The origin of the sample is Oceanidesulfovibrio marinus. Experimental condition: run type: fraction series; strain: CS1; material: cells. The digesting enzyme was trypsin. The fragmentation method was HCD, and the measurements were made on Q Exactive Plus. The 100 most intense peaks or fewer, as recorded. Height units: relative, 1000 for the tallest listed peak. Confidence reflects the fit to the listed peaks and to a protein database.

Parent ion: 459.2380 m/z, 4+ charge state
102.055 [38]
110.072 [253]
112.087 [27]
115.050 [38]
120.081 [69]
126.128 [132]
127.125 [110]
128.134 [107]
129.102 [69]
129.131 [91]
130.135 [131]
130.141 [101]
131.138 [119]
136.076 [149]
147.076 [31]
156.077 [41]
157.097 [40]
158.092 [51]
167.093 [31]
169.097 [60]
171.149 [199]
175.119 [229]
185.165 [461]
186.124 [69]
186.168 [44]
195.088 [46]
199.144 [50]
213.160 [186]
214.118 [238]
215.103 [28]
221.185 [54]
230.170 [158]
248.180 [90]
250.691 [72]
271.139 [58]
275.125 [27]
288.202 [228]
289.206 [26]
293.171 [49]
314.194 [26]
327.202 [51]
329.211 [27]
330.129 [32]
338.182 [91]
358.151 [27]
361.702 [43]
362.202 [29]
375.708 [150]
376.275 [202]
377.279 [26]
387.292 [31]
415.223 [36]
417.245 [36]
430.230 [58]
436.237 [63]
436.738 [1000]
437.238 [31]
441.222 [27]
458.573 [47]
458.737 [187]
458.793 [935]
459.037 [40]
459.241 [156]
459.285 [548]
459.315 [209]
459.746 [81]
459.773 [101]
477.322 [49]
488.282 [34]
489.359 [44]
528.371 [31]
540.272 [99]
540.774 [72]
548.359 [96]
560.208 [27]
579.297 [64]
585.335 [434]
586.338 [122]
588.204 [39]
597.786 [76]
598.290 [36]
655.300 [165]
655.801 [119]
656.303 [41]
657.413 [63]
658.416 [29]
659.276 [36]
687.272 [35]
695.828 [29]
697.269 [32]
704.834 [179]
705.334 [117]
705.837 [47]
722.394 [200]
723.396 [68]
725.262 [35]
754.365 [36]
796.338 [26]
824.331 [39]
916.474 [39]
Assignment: GGVLVVDDYGHHPAEIR
Certainty: secure
Close rivals: none
Modifications: none | Monoisotopic mass: 1832.9169 Da | Share of listed intensity explained: 40% | Bonds covered: 15 of 16 | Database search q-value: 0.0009 | Measured neutral mass: 1832.923 Da | Residues the ladder does not order: none
Fragment ions:
m/z 175.12: y1
m/z 288.20: y2
m/z 417.25: y3
m/z 488.28: y4
m/z 585.34: y5
m/z 293.17: y5^2
m/z 722.39: y6
m/z 361.70: y6^2
m/z 430.23: y7^2
m/z 916.47: y8
m/z 540.27: y9^2
m/z 597.79: y10^2
m/z 655.30: y11^2
m/z 704.83: y12^2
m/z 754.37: y13^2
m/z 115.05: b2
m/z 214.12: b3
m/z 327.20: b4
m/z 158.09: y1-17
m/z 695.83: y12-18^2
m/z 186.12: a3
m/z 330.13: internal VDD
m/z 358.15: internal YGH
m/z 102.06: immonium E
m/z 110.07: immonium H
m/z 112.09: immonium R-17
m/z 136.08: immonium Y
m/z 126.13: tag reporter
m/z 127.13: tag reporter
m/z 128.13: tag reporter
m/z 129.13: tag reporter
m/z 130.14: tag reporter
m/z 130.14: tag reporter
m/z 131.14: tag reporter
m/z 289.21: y2 isotope
m/z 362.20: y6^2 isotope
m/z 540.77: y9^2 isotope
m/z 586.34: y5 isotope
m/z 598.29: y10^2 isotope
m/z 655.80: y11^2 isotope
m/z 656.30: y11^2 2nd isotope
m/z 705.33: y12^2 isotope
m/z 705.84: y12^2 2nd isotope
m/z 723.40: y6 isotope